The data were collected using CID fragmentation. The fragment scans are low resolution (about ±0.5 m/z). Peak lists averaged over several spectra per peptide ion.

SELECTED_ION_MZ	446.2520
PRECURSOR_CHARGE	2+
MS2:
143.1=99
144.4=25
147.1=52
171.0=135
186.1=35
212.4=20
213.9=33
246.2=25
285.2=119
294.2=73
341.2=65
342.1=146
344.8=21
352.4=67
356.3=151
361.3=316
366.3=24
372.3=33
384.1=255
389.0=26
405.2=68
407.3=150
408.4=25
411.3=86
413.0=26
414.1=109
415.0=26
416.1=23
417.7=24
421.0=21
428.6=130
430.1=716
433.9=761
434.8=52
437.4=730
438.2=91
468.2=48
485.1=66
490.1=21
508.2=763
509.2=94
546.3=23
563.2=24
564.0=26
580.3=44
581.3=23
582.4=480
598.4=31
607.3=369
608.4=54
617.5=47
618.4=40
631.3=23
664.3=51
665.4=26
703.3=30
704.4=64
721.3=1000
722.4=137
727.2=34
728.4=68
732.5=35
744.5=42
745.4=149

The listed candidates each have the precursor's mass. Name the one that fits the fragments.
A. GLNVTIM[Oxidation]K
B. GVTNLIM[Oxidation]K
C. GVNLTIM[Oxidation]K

Selected: A, GLNVTIM[Oxidation]K.

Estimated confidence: 99%
Matched peaks: {"143.1": "a(2)", "147.1": "y(1)", "171.0": "b(2)", "285.2": "b(3)", "294.2": "y(2)", "361.3": "y(6)^2", "366.3": "b(4)-H2O", "384.1": "b(4)", "407.3": "y(3)", "408.4": "y(3) 13C", "437.4": "precursor-H2O^2", "468.2": "b(5)-NH3", "485.1": "b(5)", "508.2": "y(4)", "509.2": "y(4) 13C", "580.3": "b(6)-H2O", "598.4": "b(6)", "607.3": "y(5)", "608.4": "y(5) 13C", "703.3": "y(6)-H2O", "704.4": "y(6)-NH3", "721.3": "y(6)", "722.4": "y(6) 13C", "728.4": "b(7)-NH3", "745.4": "b(7)"}